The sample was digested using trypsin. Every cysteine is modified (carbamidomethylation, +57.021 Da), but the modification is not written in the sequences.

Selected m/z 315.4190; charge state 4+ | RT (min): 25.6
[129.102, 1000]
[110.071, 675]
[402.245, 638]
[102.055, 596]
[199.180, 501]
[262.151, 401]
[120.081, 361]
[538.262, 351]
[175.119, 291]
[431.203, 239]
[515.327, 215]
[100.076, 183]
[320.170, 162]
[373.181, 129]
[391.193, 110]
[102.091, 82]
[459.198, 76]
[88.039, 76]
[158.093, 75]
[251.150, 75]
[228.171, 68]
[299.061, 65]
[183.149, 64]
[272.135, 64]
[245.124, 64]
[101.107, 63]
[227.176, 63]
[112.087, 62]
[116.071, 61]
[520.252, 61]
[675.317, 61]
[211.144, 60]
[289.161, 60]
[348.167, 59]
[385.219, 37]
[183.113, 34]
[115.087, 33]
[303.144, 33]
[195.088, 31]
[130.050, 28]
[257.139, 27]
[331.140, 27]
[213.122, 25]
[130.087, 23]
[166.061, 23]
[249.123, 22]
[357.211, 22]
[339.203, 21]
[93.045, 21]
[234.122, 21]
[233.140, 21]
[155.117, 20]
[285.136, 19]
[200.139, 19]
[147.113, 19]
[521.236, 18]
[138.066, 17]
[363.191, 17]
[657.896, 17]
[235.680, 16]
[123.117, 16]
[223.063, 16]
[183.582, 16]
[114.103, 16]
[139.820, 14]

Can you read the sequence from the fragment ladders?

In neutral form, the 4+ precursor at m/z 315.4190 has a mass of 1257.647 Da.

The y-ion series, read from the C-terminus, with a start of 19.018 (water plus a proton):
y1 175.119: +156.101 = R
y2 262.151: +87.032 = S
y3 391.193: +129.042 = E
y4 538.262: +147.069 = F
y5 675.317: +137.055 = H
End of the y ladder to MH+: 583.34 = an unresolved gap

b series, N-terminal residue first, counted from a proton (1.007):
b2 228.171: +227.164 = tentatively K + V, order unknown
b3 357.211: +129.040 = E

From b 357.211, y 675.317 and the neutral mass: 227.13 = tentatively A + R, or L/I + N, or Q + V, order unknown

What the steps support is [227.164 Da]E[227.13 Da]HFESR; they leave the rest open.

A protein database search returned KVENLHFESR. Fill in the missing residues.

227.164 Da is KV, whose residues add up to 227.163.
227.13 Da is NL, whose residues add up to 227.127.
Total: 1257.647 Da calculated, 1257.647 Da from the precursor.

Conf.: near certain, 99%
Fragment ions: 175.119 [y1], 262.151 [y2], 391.193 [y3], 538.262 [y4], 675.317 [y5], 228.171 [b2], 357.211 [b3], 158.093 [y1-17], 245.124 [y2-17], 373.181 [y3-18], 520.252 [y4-18], 521.236 [y4-17], 211.144 [b2-17], 339.203 [b3-18], 101.107 [a1], 102.055 [imm(E)], 110.071 [imm(H)], 112.087 [imm(R-17)], 120.081 [imm(F)]